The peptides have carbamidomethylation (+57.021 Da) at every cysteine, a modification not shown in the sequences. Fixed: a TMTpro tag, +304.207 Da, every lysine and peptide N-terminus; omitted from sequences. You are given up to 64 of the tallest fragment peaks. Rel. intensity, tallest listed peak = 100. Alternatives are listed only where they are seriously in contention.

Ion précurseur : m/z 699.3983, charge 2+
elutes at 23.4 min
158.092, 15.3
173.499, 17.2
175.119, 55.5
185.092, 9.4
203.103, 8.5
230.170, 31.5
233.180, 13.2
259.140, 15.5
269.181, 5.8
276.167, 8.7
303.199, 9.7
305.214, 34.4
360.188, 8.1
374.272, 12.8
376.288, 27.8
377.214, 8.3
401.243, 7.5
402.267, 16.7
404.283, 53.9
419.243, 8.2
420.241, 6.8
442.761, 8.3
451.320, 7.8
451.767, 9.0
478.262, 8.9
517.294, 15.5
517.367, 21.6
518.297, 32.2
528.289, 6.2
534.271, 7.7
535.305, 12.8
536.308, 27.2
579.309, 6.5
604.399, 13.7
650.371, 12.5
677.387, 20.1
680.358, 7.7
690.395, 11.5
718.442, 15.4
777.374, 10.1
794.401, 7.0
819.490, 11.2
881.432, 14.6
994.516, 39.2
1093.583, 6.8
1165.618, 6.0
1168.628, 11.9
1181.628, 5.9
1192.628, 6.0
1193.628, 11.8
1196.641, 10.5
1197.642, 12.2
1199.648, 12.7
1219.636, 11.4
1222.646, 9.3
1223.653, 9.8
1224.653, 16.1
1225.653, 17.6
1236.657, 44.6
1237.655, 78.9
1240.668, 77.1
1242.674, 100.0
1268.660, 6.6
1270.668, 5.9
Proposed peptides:
* VLSNTTTTTR	99%
Elemental formula: C52[13C]7H105N15[15N]2O21
Theoretical neutral mass: 1396.7846 Da
Bonds covered: 9 of 9
Observed mass: 1396.782 Da
Fragment matches: 158.09: y1-NH3, 175.12: y1, 259.14: y2-NH3, 276.17: y2, 305.21: tag ion, 360.19: y3-NH3, 376.29: a1, 377.21: y3, 404.28: b1, 478.26: y4, 517.37: b2, 579.31: y5, 604.40: b3, 680.36: y6, 690.40: prec-H2O 2+, 718.44: b4, 777.37: y7-NH3, 794.40: y7, 819.49: b5, 881.43: y8, 994.52: y9

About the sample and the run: Source organism: Rattus norvegicus. Proteolytic enzyme: trypsin. Data were collected with HCD fragmentation on Orbitrap Fusion.